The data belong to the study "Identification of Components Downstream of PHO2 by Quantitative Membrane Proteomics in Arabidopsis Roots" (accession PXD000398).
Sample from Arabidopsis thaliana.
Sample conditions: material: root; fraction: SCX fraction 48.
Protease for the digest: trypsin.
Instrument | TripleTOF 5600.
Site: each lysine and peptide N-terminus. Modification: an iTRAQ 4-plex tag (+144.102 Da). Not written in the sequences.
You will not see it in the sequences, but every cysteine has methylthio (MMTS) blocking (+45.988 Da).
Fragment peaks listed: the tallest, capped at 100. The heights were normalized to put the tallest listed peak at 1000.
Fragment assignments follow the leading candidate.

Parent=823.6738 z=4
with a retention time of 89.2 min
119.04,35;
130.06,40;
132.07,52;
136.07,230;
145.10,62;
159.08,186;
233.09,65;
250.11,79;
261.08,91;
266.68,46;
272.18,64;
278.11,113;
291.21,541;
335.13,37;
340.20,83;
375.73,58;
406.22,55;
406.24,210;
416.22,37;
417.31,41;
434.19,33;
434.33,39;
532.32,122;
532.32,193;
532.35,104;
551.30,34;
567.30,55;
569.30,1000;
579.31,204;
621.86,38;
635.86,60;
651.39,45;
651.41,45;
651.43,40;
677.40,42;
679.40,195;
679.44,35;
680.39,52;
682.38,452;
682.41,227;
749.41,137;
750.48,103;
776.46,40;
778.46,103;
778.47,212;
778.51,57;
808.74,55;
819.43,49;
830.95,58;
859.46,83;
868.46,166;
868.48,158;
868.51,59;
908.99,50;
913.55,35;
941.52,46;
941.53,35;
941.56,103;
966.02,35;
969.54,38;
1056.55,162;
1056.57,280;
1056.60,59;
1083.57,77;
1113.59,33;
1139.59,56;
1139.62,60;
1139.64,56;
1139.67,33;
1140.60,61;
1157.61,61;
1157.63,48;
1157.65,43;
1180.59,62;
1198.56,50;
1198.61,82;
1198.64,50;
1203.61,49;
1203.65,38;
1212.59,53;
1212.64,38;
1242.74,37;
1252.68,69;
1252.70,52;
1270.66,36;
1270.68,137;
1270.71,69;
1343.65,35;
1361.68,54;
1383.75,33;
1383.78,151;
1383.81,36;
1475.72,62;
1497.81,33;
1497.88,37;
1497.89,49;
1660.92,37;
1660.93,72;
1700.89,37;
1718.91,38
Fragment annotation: y3 at 569.30, y1 at 291.21, y4 at 682.38, b4 at 778.47, y2 at 406.24, b7++ at 579.31, b3 at 679.40, b2 at 532.32, y5 at 868.46, b6 at 1056.55, b9 at 1383.78, b10++ at 749.41, a4 at 750.48, b12++ at 859.46, y8 at 1198.61, y7 at 1083.57, b8 at 1270.71, b8-H2O at 1252.68, y8-H2O at 1180.59, b7-NH3 at 1140.60, b7 at 1157.61, b11++ at 830.95, b7-H2O at 1139.59, y9 at 1361.68, b18++ at 1212.59, b13++ at 908.99, b18-H2O++ at 1203.61, p-NH3++++ at 819.43, a3 at 651.41, b1 at 417.31, b12-NH3 at 1700.89, b5 at 941.53, b14++ at 966.02, y9-H2O at 1343.65, y3-H2O at 551.30, b10 at 1497.81
Best hit: KDFVYDTLLNYGVNYDNTWIYDK
How sure: 99%
Molecular formula: C146[13C]9H223N32[15N]3O44
Calculated monoisotopic mass: 3290.6501 Da
Backbone bonds with an ion: 21 of 22
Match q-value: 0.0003
Observed mass: 3290.666 Da
Order not shown by the fragments: N17-T18